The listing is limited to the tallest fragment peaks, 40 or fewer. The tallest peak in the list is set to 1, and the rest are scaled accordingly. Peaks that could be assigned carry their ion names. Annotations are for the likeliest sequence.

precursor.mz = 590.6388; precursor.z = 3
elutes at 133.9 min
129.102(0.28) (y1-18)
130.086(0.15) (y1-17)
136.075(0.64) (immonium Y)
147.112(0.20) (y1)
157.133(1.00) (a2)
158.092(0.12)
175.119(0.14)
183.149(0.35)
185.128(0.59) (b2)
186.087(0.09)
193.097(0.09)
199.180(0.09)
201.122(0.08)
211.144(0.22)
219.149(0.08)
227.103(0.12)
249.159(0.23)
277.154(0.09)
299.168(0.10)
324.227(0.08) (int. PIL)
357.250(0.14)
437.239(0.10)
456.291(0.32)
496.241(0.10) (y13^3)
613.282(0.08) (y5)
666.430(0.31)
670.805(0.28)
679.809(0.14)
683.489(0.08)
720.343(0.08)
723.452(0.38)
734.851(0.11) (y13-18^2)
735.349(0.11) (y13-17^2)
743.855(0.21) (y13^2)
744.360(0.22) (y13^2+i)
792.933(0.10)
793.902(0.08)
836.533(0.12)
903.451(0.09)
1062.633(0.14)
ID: AIVPILLDANVSTYDK and a calcium ion in place of two protons (+37.947 Da), position not fixed by the fragments - uncertain, 40%; something unlisted - uncertain, 60%

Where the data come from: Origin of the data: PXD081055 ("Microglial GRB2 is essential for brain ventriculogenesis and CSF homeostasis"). The sample analysed here came from Mus musculus. Sample details: material: whole brain; genotype: wild type (Grb2 fl/fl control). Peptides were produced with trypsin as the protease. Instrument = Q Exactive Plus; fragmentation = HCD.